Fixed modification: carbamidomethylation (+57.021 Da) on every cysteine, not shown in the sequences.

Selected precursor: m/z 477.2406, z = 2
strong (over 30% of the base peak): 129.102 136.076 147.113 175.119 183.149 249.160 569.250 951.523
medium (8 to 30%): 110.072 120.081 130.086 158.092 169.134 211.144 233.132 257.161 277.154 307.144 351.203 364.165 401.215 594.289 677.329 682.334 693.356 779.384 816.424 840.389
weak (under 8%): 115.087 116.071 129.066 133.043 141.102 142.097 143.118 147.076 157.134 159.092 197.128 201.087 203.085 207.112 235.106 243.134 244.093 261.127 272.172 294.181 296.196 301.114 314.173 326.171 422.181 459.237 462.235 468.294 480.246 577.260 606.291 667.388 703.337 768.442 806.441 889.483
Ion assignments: 147.113 = y(1)+ +K; 294.181 = y(2)+ +F; 351.203 = y(3)+ +G; 480.246 = y(4)+ +E; 594.289 = y(5)+ +N; 693.356 = y(6)+ +V; 806.441 = y(7)+ +L; 261.127 = b(2)+ +M[Oxidation]L; 129.102 = y(1)-H2O+; 130.086 = y(1)-NH3+; 277.154 = y(2)-NH3+; 462.235 = y(4)-H2O+; 577.260 = y(5)-NH3+; 197.128 = b(2)-CH4SO+; 296.196 = b(3)-CH4SO+; 233.132 = a(2)+; 301.114 = int(NEG); 120.081 = imm(F)
Match: M[Oxidation]LVNEGFK - 99%
Modifications: oxidation on M1; Chemical formula: C42H68N10O13S; Calculated monoisotopic mass: 952.4688 Da; Mass error: -2.3 ppm; Matched intensity: 27%; Specificity: one end was not made by the enzyme; Order not fixed by the main ion series: none

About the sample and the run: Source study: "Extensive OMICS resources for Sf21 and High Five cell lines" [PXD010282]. Organisms in this study: Spodoptera frugiperda and Trichoplusia ni. Experimental condition: strain: Sf21; material: cells; extract: tryptic peptides, high pH reversed-phase prefractionated; method: MaxQuant Andromeda peak list, HCD FTMS. The proteins underwent trypsin digestion. Charge deconvolution was applied to those fragments whose charge was readable.